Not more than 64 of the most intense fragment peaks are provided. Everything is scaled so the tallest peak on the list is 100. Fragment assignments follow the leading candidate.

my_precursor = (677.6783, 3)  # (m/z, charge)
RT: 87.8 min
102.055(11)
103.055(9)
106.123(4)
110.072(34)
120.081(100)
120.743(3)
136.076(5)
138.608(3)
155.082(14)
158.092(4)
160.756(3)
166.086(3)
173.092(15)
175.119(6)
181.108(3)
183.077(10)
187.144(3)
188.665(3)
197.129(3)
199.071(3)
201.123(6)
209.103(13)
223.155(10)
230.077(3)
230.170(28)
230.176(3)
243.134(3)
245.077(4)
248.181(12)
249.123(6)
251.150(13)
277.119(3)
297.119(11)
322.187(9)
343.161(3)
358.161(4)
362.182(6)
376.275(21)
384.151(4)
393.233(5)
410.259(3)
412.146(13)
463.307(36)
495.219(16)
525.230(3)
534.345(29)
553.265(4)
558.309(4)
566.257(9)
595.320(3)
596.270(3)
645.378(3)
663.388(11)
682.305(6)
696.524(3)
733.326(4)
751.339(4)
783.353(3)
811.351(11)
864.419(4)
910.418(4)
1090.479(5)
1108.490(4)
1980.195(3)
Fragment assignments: y1 +K(+229.16) (376.275), y2 +S (463.307), y3 +A (534.345), y4 +E (663.388), b7 (751.339), b8 +L (864.419), b10 +ED (1108.490), y2-H2O++ (223.155), y4-H2O (645.378), b2-H2O (183.077), b3-H2O (297.119), b4-H2O (412.146), b5-H2O (525.230), b6-H2O (596.270), b7-H2O (733.326), b10-H2O (1090.479), a1 (102.055), a2 (173.092), int(AH-CO) (181.108), int(AH) (209.103), int(ND) (230.077), int(LE) (243.134), int(ED) (245.077), int(FE-CO) (249.123), int(HL) (251.150), int(FE) (277.119), int(LAH) (322.187), int(NDL) (343.161), int(LED) (358.161), int(HLED) (495.219), immonium H (110.072), immonium F (120.081), cleaved tag (230.170)
Suggested sequence: EANDLAHLEDLFEASK(+229.16) [0.90]
Mods: a TMT 6/10/11-plex tag on K16
Formula: C86[13C]4H140N21[15N]O31
Monoisotopic mass: 2030.0159 Da
Precursor error: -1.4 ppm
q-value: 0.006
Protein match: DNA ligase (DNAlig3, Q9VG84)
Location: 592-607
Species: Drosophila melanogaster
Neutral mass: 2030.013 Da
Order not fixed by the main ion series: E1-H7, E9-D10, L11-F12

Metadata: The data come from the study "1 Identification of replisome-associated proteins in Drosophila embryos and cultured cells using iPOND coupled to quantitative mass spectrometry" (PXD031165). The material is from Drosophila melanogaster. Sample conditions: material: whole embryos; time: 3-5 h after egg laying (post-MZT); extract: iPOND streptavidin pull-down of EdU-labelled nascent chromatin; multiplexed conditions: EdU pulse and thymidine chase replicates. Protein cleavage by trypsin. The fragments were produced by HCD.